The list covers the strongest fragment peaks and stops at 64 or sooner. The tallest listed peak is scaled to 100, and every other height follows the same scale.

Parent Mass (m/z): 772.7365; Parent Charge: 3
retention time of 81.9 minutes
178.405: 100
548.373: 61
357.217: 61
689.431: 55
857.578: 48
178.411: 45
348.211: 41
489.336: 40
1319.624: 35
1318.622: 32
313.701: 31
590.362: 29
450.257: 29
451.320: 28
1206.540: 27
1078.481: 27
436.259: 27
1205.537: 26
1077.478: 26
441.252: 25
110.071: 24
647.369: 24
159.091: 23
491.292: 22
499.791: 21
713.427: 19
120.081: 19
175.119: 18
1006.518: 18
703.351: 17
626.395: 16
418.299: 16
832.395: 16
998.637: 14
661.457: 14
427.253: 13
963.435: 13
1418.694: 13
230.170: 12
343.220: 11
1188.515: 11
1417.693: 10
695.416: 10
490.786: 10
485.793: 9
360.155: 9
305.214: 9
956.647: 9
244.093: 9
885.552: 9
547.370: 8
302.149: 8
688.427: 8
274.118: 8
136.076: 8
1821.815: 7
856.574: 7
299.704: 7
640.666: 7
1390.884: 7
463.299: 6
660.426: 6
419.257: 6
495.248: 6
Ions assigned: {"110.07": "immonium H", "159.09": "immonium W", "175.12": "y1", "244.09": "int EN", "274.12": "int SW", "305.21": "whole tag", "313.70": "b3^2", "348.21": "b4-H2O^2", "357.22": "b4^2", "418.30": "b1", "441.25": "b5-H2O^2", "450.26": "b5^2", "489.34": "b2", "490.79": "b6-H2O^2", "499.79": "b6^2", "626.40": "b3", "695.42": "b4-H2O", "703.35": "y5", "713.43": "b4", "832.40": "y6", "963.44": "y7", "1077.48": "y8", "1078.48": "y8 M+1", "1188.52": "y9-NH3", "1205.54": "y9", "1206.54": "y9 M+1", "1318.62": "y10", "1319.62": "y10 M+1", "1417.69": "y11", "1418.69": "y11 M+1"}
Leading candidate: [TMTpro]-LAHSWVLQNMENWVER, firm
Modifications: a TMTpro tag on the N-terminus; Molecular formula: C98[13C]7H159N27[15N]2O28S; Error: +3.1 ppm; Intensity explained: 50%; From protein: Ubiquitin carboxyl-terminal hydrolase 34 (USP34, Q70CQ2); Organism: Homo sapiens; Measured neutral mass: 2315.188 Da
Further peaks fit a co-eluting peptide: [TMTpro]-WVVPVLPK[TMTpro] (2+), giving y1 451.32, y2 548.37, b2 590.36, y3 661.46, b3 689.43, y5 857.58, b5 885.55, y6 956.65, b6 998.64

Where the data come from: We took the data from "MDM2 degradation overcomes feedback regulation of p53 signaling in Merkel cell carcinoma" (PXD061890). Organism(s): Homo sapiens. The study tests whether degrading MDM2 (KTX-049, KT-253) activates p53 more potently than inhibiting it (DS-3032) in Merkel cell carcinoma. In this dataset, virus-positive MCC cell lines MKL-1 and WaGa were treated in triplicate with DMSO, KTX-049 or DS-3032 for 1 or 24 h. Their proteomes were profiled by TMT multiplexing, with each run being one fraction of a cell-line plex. Enzymatic digestion was performed using trypsin. Data were collected with HCD fragmentation on Orbitrap Fusion Lumos.